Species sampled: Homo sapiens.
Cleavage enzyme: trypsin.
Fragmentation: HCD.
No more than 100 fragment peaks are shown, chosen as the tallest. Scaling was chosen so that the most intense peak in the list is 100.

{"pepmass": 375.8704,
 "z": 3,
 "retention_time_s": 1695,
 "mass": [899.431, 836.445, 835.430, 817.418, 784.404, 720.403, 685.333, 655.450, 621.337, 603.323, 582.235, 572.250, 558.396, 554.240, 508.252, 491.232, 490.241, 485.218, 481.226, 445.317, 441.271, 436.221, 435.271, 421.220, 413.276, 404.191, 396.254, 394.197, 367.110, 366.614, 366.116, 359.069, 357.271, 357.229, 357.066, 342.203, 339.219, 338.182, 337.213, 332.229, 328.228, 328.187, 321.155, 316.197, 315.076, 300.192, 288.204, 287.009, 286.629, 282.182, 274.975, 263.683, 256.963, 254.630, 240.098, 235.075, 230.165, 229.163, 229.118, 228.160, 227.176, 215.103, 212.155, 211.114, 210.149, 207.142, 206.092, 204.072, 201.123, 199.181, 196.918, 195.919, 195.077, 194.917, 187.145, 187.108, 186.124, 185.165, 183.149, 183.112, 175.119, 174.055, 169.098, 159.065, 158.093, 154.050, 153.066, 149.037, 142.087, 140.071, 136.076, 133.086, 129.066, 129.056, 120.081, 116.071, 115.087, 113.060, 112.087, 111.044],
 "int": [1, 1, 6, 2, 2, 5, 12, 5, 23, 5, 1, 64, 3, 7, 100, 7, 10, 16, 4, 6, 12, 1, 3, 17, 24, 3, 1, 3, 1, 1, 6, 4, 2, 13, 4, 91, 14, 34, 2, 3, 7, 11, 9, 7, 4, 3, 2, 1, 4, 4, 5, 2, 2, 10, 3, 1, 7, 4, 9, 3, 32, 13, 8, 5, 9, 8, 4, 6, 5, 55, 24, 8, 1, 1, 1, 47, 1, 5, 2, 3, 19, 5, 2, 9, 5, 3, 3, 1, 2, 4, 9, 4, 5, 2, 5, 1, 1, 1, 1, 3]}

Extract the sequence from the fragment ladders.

Precursor (3+) at m/z 375.8704: neutral mass 1124.589 Da.

y fragments, read from the C-terminus, starting with one water and one proton (19.018):
y1 175.119: +156.101 = R
y2 338.182: +163.063 = Y
y3 485.218: +147.036 = M(+15.99)
y4 572.250: +87.032 = S
y5 685.333: +113.083 = L/I
y6 784.404: +99.071 = V
y7 899.431: +115.027 = D
From the final y ion to the full peptide (MH+): 226.17 = a gap consistent with L/I + L/I

b ladder, read from the N-terminal end, beginning with a proton (1.007):
b2 227.176: +226.169 = a gap consistent with L/I + L/I
b3 342.203: +115.027 = D
b4 441.271: +99.068 = V

These steps get as far as [gap 226.169]DVLSM[+15.9949]YR, leaving the gaps open. L = Leu or Ile.

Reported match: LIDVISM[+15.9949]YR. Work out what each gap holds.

226.169 Da is LI, whose residues add up to 226.168.
Its calculated mass is 1124.590 Da, and the precursor gives 1124.589.

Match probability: 0.99
Marked peaks: y4-CH4SO (508.25) | b3 (342.20) | y4 (572.25) | a2 (199.18) | y2 (338.18) | b2 (227.18) | a4 (413.28) | y5-CH4SO (621.34) | y1 (175.12) | y3-CH4SO (421.22) | y3 (485.22) | y5 (685.33) | b4 (441.27) | internal IDV (328.19) | y4-CH4SO 2+ (254.63) | y2-NH3 (321.16) | immonium Y (136.08) | y4-H2O (554.24) | y7-CH4SO (835.43) | y6-CH4SO (720.40) | y1-NH3 (158.09) | internal VIS-H2O (282.18) | y4 2+ (286.63) | internal VIS (300.19) | y6 (784.40) | y7 (899.43) | immonium R-NH3 (112.09)